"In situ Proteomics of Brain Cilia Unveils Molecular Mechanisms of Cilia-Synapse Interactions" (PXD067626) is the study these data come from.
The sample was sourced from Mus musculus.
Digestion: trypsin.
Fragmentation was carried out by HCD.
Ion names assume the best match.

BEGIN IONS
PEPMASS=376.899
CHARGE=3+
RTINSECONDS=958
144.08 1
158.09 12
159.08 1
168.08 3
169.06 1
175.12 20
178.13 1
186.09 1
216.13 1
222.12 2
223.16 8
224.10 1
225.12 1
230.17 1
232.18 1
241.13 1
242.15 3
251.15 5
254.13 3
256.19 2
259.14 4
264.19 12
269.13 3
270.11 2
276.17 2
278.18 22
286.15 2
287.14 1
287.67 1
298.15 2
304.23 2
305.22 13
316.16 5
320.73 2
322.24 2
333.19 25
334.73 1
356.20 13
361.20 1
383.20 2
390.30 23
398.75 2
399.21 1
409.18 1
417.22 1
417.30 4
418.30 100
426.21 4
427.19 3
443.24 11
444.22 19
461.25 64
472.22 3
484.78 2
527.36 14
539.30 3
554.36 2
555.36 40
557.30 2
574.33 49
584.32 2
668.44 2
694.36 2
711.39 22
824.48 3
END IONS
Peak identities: y1-NH3+ = 158.09, int(GT) = 159.08, y1+ = 175.12, int(QG) = 186.09, y4-H2O++ = 222.12, int(HI-CO) = 223.16, int(IQ) = 242.15, int(HI) = 251.15, y2-NH3+ = 259.14, int(QGT-H2O) = 269.13, y2+ = 276.17, b2++ = 278.18, int(QGT) = 287.14, y5++ = 287.67, tag ion = 305.22, y3-NH3+ = 316.16, y3+ = 333.19, b3++ = 334.73, y6++ = 356.20, a1+ = 390.30, b4++ = 398.75, b1+ = 418.30, y4-H2O+ = 443.24, y4-NH3+ = 444.22, y4+ = 461.25, a2+ = 527.36, b2+ = 555.36, y5-NH3+ = 557.30, y5+ = 574.33, b3+ = 668.44, y6-NH3+ = 694.36, y6+ = 711.39
Top hit: [TMTpro]-LHIQGTR
Reliability: almost certain, 98%
Molecular formula: C43[13C]7H86N14[15N]2O13 | Monoisotopic mass: 1127.6736 Da | Bonds covered: 6 of 6 | Species: Mus musculus